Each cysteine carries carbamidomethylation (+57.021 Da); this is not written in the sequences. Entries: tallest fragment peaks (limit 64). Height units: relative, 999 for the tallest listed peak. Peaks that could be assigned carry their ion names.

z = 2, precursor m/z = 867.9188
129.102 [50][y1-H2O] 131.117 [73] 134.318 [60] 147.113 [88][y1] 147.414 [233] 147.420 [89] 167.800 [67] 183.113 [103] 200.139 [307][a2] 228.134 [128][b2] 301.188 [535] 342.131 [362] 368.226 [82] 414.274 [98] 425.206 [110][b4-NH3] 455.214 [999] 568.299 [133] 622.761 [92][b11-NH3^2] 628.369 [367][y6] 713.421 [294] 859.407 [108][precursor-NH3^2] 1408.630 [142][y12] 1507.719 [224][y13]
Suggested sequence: QVVDMMEHHPGVVEK
P(correct): 90%
Alternative assignments: n/a
Formula: C74H119N21O23S2
Calculated mass: 1733.8229 Da
Backbone bonds with an ion: 4 of 14
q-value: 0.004
Species: Trichoplusia ni
Neutral mass: 1733.823 Da
Order not shown by the fragments: Q1-V2, D4-H9, P10-E14

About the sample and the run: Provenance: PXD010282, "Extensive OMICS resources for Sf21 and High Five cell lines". Species in the dataset: Spodoptera frugiperda and Trichoplusia ni. The sample: strain: High Five; material: cells; extract: tryptic peptides, high pH reversed-phase prefractionated; method: MaxQuant Andromeda peak list, HCD FTMS. Digestion was done with trypsin. Fragment peaks have been charge-reduced to 1+ wherever their charge could be determined.